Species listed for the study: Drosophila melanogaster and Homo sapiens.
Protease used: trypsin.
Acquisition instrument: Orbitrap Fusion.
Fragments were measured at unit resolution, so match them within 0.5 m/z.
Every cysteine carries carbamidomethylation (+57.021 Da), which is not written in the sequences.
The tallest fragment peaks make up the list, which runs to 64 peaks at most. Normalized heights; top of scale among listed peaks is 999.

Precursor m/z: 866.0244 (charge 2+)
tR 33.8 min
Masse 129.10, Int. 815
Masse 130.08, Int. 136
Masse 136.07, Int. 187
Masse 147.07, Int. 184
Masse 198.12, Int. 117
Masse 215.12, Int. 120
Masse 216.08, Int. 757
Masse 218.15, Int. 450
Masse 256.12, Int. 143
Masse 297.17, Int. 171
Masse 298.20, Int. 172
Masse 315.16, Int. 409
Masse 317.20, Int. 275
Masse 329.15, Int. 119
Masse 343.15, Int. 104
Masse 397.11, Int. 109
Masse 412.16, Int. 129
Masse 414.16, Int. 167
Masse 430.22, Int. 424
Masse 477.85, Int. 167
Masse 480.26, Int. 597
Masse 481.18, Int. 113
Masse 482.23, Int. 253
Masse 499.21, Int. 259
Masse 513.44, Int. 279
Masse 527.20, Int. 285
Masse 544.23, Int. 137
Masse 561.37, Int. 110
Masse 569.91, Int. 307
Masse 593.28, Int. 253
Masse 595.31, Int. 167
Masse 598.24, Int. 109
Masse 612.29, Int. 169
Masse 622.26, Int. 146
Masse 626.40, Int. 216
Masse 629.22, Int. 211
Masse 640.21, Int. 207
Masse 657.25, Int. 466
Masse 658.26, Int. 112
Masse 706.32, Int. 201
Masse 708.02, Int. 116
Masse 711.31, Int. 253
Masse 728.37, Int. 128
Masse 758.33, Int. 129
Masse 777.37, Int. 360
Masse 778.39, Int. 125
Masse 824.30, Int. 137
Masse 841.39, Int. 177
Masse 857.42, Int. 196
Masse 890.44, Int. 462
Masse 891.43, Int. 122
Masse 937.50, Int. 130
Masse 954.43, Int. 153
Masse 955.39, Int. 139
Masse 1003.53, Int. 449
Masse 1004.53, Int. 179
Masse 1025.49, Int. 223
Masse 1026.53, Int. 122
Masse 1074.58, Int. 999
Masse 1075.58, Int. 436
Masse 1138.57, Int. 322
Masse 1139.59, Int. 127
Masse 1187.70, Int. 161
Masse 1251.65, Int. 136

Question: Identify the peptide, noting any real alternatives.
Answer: SKVDNIALLALIYVAK
Conf.: 99%

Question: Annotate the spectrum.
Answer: 147.07: y1, 218.15: y2, 317.20: y3, 480.26: y4, 593.28: y5, 706.32: y6, 777.37: y7, 890.44: y8, 1003.53: y9, 1074.58: y10, 1187.70: y11, 758.33: y14++, 216.08: b2, 315.16: b3, 430.22: b4, 544.23: b5, 657.25: b6, 728.37: b7, 841.39: b8, 954.43: b9, 477.85: b9++, 1025.49: b10, 1138.57: b11, 569.91: b11++, 1251.65: b12, 626.40: b12++, 708.02: b13++, 129.10: y1-H2O, 198.12: b2-H2O, 297.17: b3-H2O, 412.16: b4-H2O, 527.20: b5-NH3, 640.21: b6-NH3, 711.31: b7-NH3, 824.30: b8-NH3, 937.50: b9-NH3, 629.22: a6, 136.07: immonium Y, 481.18: y4 iso1, 658.26: b6 iso1, 778.39: y7 iso1, 891.43: y8 iso1, 1004.53: y9 iso1, 1026.53: b10 iso1, 1075.58: y10 iso1, 1139.59: b11 iso1

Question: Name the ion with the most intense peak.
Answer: m/z: 1074.58 | Ion: y10 | Description: the last 10 residues (ALLALIYVAK), charge 1+